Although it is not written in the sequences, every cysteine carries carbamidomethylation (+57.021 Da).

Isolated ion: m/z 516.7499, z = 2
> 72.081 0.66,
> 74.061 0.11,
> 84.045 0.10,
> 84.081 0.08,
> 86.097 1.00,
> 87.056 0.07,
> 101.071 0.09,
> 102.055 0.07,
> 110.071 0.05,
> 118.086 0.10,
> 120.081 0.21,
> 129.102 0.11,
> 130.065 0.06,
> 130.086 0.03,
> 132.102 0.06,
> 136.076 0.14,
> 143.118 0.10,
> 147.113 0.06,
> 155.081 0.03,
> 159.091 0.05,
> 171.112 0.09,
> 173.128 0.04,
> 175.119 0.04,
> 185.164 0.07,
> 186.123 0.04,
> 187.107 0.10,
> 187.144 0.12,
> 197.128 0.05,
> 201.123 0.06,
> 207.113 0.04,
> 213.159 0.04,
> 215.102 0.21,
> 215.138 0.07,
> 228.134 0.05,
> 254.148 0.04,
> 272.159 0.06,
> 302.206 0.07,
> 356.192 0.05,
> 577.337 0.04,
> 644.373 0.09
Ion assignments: no assignments
Likeliest peptide: no reliable match

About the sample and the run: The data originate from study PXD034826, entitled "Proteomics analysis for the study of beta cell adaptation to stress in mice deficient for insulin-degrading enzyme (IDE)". The sample under study is from Mus musculus. Conditions of this sample: strain: NOD; material: pancreatic islets. The proteins were cleaved with trypsin. The measurements were made on timsTOF. Where isotope peaks gave a fragment's charge, it was converted to its singly charged m/z.